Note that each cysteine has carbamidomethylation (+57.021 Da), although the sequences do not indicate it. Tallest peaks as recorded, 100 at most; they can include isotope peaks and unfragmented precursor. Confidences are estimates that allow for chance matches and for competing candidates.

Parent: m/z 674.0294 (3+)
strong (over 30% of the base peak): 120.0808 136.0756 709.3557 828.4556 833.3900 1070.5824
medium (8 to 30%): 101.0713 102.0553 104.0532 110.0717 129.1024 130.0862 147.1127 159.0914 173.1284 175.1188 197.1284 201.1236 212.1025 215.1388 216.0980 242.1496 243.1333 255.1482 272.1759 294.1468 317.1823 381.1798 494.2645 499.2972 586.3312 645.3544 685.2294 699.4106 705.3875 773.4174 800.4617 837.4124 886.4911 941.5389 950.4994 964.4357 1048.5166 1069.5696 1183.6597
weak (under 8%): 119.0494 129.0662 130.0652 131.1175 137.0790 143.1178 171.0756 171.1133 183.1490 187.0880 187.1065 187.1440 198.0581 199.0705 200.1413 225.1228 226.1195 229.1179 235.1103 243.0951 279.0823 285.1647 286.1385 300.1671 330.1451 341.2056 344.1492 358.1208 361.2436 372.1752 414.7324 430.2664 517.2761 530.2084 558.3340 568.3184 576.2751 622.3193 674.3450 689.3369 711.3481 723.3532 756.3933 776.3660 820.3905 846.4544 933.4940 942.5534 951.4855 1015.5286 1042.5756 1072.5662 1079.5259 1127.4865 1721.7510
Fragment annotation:
147.1127 y1 +K
294.1468 y2 +M[Oxidation]
381.1798 y3 +S
494.2645 y4 +L
622.3193 y5 +Q
709.3557 y6 +S
837.4124 y7 +Q
950.4994 y8 +L
1079.5259 y9 +E
499.2972 b4
586.3312 b5 +S
699.4106 b6 +L
828.4556 b7 +E
414.7324 b7(2+)
941.5389 b8 +I
1070.5824 b9 +E
1183.6597 b10 +L
129.1024 y1-18
130.0862 y1-17
317.1823 y3-64
430.2664 y4-64
645.3544 y6-64
773.4174 y7-64
820.3905 y7-17
568.3184 b5-18
341.2056 b6-18(2+)
558.3340 a5
800.4617 a7
372.1752 EIE internal
101.0713 imm. Q
102.0553 imm. E
104.0532 imm. M
Top candidate: RTLQSLEIELQSQLSM[Oxidation]K (prob. 99%)
Modified residues: oxidation on M16 | Calculated monoisotopic mass: 2019.0670 Da | Mass error: -0.3 ppm | Matched intensity: 49% | Bond coverage: 13 of 16 | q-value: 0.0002 | Stretches of unproven order: R1-Q4

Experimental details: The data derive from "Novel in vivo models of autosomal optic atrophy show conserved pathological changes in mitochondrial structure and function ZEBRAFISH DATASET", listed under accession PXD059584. Organism of origin: Danio rerio. Conditions of this sample: material: larval heads. Peptides were generated by digestion with trypsin. Spectra from Q Exactive. The peak lists were processed by MaxQuant, which moves fragments of known charge to their 1+ m/z.